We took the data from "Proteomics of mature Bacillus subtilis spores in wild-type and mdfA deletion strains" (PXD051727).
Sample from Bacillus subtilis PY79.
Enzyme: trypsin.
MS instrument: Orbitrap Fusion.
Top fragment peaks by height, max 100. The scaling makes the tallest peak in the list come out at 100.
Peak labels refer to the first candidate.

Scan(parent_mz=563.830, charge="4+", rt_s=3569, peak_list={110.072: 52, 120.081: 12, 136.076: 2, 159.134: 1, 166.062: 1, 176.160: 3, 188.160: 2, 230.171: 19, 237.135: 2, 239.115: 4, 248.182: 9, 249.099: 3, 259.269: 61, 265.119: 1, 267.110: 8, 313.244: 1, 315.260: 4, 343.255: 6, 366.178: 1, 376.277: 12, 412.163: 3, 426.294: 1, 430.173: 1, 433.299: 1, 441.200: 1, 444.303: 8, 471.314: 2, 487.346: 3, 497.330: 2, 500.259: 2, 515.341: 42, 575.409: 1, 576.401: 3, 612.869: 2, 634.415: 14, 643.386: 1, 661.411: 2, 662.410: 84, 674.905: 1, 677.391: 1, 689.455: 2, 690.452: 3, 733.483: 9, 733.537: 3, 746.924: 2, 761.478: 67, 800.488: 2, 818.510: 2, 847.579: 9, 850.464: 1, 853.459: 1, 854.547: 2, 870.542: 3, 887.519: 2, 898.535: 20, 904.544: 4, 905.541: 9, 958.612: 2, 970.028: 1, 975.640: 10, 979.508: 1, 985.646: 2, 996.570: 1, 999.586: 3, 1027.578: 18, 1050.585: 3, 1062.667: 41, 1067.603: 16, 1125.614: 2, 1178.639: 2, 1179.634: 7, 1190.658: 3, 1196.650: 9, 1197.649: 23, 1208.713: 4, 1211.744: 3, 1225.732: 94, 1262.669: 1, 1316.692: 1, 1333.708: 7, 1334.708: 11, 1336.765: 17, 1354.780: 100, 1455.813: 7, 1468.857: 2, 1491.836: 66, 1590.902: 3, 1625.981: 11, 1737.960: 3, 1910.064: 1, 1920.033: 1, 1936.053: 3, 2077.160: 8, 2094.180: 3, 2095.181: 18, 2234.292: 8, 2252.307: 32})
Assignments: 376.277 -> y1 +K[TMT6plex] | 733.537 -> y2 +K[TMT6plex] | 847.579 -> y3 +N | 975.640 -> y4 +Q | 1062.667 -> y5 +S | 1225.732 -> y6 +Y | 1354.780 -> y7 +E | 1491.836 -> y8 +H | 1590.902 -> y9 +V | 1737.960 -> y10 +F | 1910.064 -> y12 +TA | 343.255 -> b1 +[TMT6plex]-L | 444.303 -> b2 +T | 515.341 -> b3 +A | 662.410 -> b4 +F | 761.478 -> b5 +V | 898.535 -> b6 +H | 1027.578 -> b7 +E | 1190.658 -> b8 +Y | 958.612 -> y4-17 | 1208.713 -> y6-17 | 1336.765 -> y7-18 | 426.294 -> b2-18 | 497.330 -> b3-18 | 315.260 -> a1 | 487.346 -> a3 | 634.415 -> a4 | 733.483 -> a5 | 870.542 -> a6 | 999.586 -> a7 | 2252.307 -> precursor | 237.135 -> internal VH | 239.115 -> internal HE-28 | 249.099 -> internal HE-18 | 267.110 -> internal HE | 366.178 -> internal VHE | 412.163 -> internal HEY-18 | 430.173 -> internal HEY | 110.072 -> imm H | 120.081 -> imm F | 136.076 -> imm Y | 230.171 -> cleaved tag
Peptide call: [TMT6plex]-LTAFVHEYSQNK[TMT6plex]K[TMT6plex] (99%)
PTMs: a TMT 6/10/11-plex tag on the N-terminus, a TMT 6/10/11-plex tag on K12 and a TMT 6/10/11-plex tag on K13
Formula: C95[13C]12H169N22[15N]3O27
Calculated monoisotopic mass: 2251.2933 Da
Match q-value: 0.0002
From protein: Uroporphyrinogen decarboxylase (hemE, P32395)